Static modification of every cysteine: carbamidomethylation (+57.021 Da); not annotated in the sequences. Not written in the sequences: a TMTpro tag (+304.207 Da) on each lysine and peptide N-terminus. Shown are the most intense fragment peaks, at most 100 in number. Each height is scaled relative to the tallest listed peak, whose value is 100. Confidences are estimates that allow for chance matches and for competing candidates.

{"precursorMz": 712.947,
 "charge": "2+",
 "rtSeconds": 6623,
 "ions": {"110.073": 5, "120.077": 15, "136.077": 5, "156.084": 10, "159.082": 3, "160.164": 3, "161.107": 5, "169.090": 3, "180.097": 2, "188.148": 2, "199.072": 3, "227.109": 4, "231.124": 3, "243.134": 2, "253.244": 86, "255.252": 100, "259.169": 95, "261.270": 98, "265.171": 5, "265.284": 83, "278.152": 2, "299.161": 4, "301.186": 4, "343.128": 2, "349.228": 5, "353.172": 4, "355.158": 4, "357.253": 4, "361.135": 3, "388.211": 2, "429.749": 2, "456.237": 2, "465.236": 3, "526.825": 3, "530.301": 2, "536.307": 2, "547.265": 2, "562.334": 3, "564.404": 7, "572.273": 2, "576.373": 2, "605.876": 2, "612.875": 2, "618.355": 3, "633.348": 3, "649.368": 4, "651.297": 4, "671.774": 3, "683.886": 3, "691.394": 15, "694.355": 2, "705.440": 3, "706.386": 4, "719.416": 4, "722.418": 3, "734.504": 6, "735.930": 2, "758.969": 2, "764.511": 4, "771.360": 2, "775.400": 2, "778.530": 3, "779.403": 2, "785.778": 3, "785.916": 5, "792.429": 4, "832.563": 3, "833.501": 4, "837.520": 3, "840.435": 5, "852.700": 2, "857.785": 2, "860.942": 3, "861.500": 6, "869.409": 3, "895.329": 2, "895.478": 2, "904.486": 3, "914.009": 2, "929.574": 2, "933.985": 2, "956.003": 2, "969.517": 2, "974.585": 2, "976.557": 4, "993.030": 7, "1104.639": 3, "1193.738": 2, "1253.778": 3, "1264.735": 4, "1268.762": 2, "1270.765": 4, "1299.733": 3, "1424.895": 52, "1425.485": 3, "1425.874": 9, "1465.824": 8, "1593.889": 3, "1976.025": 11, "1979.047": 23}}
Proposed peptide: GTLDGILK 85%; alternatively another sequence or form 15%
Formula: C52[13C]14H115N11[15N]4O18; Theoretical neutral mass: 1423.8896 Da; Matched intensity: 11%; Bond coverage: 4 of 7; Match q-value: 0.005; Neutral mass: 1423.879 Da
Fragment annotation: 1424.90 (prec); 691.39 (b4); 564.40 (y2); 861.50 (b6); 734.50 (y4); 833.50 (a6); 576.37 (b3); 974.59 (b7)

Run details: Organism(s): Cricetulus griseus. The sample: run type: fraction series; strain: CHO-K1 GS; material: cells; extract: tryptic peptides, high pH reversed-phase fraction; fraction: fraction 3. Proteins were proteolysed with trypsin. Spectrometer: timsTOF Pro.